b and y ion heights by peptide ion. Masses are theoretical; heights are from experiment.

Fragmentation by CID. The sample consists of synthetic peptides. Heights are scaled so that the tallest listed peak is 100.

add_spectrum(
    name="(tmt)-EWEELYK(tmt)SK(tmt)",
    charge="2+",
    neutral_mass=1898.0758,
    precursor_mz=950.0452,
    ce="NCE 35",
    masses=np.array([359.21,376.28,463.31,492.32,545.29,548.86,613.38,674.33,677.90,718.89,762.41,770.94,803.38,820.57,916.46,983.63,1079.52,1096.71,1225.76,1354.80,1436.78,1523.81,1540.88]),
    heights=np.array([35,16,47,2,28,22,30,64,9,23,21,81,100,77,74,83,51,83,73,40,56,32,71]),
    annotation=["b1","y1","y2","y4^2","b2","y5^2","y6^2","b3","y7^2","b7^2","b8^2","y8^2","b4","y3","b5","y4","b6","y5","y6","y7","b7","b8","y8"]
)

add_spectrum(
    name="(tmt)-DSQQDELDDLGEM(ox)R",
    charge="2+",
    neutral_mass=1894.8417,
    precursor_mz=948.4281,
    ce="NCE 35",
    masses=np.array([345.20,621.30,688.35,736.33,803.37,932.42,1045.50,1093.48,1160.53,1275.55,1388.64,1551.66,1574.70]),
    heights=np.array([8,33,8,25,75,8,8,25,75,100,8,8,17]),
    annotation=["b1","y5","b4","y6","b5","b6","b7","y9","b8","b9","b10","y13","b12"]
)

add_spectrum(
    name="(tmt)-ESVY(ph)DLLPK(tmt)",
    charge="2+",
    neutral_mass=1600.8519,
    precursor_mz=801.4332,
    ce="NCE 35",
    masses=np.array([359.21,376.28,446.24,473.33,545.31,586.41,699.50,788.34,814.52,903.37,1016.45,1057.55,1129.54,1156.62,1226.59,1243.65]),
    heights=np.array([9,9,5,100,4,9,32,2,2,39,24,4,68,3,2,7]),
    annotation=["b1","y1","b2","y2","b3","y3","y4","b4","y5","b5","b6","y6","b7","y7","b8","y8"]
)

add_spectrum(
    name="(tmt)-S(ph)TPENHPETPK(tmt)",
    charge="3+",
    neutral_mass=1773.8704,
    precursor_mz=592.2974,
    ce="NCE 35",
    masses=np.array([237.17,287.69,376.28,397.17,400.74,469.27,473.33,488.21,498.22,526.29,536.74,574.38,601.26,639.34,651.78,689.86,700.31,703.42,724.31,800.47,838.35,975.41]),
    heights=np.array([4,1,19,9,58,9,76,50,11,23,6,93,7,26,6,20,2,13,24,100,24,24]),
    annotation=["y2^2","y3^2","y1","b1","y5^2","y6^2","y2","b6^2","b2","y7^2","b7^2","y3","b8^2","y9^2","b9^2","y10^2","b10^2","y4","b4","y5","b5","b6"]
)

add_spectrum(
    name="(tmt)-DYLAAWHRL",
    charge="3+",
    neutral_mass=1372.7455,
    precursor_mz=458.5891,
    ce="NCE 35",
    masses=np.array([132.10,213.13,288.20,306.17,341.69,345.20,377.21,425.26,433.75,508.26,515.29,543.78,611.34,621.34,682.38,692.38,753.42,763.42,949.50]),
    heights=np.array([4,7,16,30,46,15,26,100,6,37,6,9,79,81,44,65,17,52,5]),
    annotation=["y1","y3^2","y2","y4^2","y5^2","b1","y6^2","y3","y7^2","b2","y8^2","b7^2","y4","b3","y5","b4","y6","b5","b6"]
)

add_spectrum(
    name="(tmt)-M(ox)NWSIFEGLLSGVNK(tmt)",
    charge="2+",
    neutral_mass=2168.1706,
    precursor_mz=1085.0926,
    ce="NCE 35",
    masses=np.array([376.28,490.32,646.41,733.44,839.97,846.52,877.44,1016.63,1024.51,1145.67,1153.55,1292.74,1405.83,1436.74,1492.86]),
    heights=np.array([20,40,40,60,20,60,20,100,20,40,40,80,20,20,40]),
    annotation=["y1","y2","y4","y5","y13^2","y6","b5","y8","b6","y9","b7","y10","y11","b10","y12"]
)

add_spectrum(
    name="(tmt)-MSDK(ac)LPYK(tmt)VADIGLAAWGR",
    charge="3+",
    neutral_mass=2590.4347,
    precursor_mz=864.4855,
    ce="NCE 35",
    masses=np.array([361.21,418.22,448.24,472.26,489.26,560.29,563.27,564.81,673.38,730.40,732.42,733.38,743.44,781.95,817.47,824.97,843.48,846.46,873.50,874.99,930.04,931.53,943.51,958.51,960.04,1015.09,1016.58,1029.55,1052.10,1072.61,1087.62,1106.58,1116.12,1128.62,1209.17,1485.87,1745.99]),
    heights=np.array([5,2,4,2,4,5,37,2,4,14,34,29,10,23,18,3,100,35,23,79,7,12,1,11,15,51,22,19,8,7,14,5,20,14,12,2,3]),
    annotation=["b1","y3","b2","b6^2","y4","y5","b3","y11^2","y6","y7","b8^2","b4","y12^2","b9^2","b10^2","y13^2","y8","b5","y14^2","b11^2","y15^2","b12^2","b6","y9","b13^2","y16^2","b14^2","y10","b15^2","y17^2","b16^2","b7","y18^2","y11","b18^2","y12","y14"]
)

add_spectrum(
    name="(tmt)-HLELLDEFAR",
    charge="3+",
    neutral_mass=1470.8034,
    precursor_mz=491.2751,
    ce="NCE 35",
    masses=np.array([175.12,240.66,246.16,305.18,319.15,361.72,367.23,375.69,393.22,418.27,432.23,475.78,480.31,522.27,540.30,553.30,609.36,613.83,637.29,649.35,722.44,750.38,835.52,863.46]),
    heights=np.array([2,2,4,29,1,100,15,9,15,14,7,34,8,22,15,2,29,2,78,2,29,25,3,11]),
    annotation=["y1","b2^2","y2","b3^2","y5^2","b4^2","b1","y6^2","y3","b5^2","y7^2","b6^2","b2","y4","b7^2","y9^2","b3","b8^2","y5","b9^2","b4","y6","b5","y7"]
)

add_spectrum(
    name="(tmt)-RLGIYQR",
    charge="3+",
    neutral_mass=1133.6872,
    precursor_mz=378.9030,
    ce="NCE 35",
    masses=np.array([175.12,193.64,233.62,250.18,278.69,290.17,303.18,335.23,386.27,416.77,466.24,480.80,556.38,579.32,636.35,669.46,749.43,832.52]),
    heights=np.array([22,15,9,2,8,2,20,11,2,41,100,86,2,8,9,2,5,3]),
    annotation=["y1","b1^2","y3^2","b2^2","b3^2","y4^2","y2","b4^2","b1","b5^2","y3","b6^2","b3","y4","y5","b4","y6","b5"]
)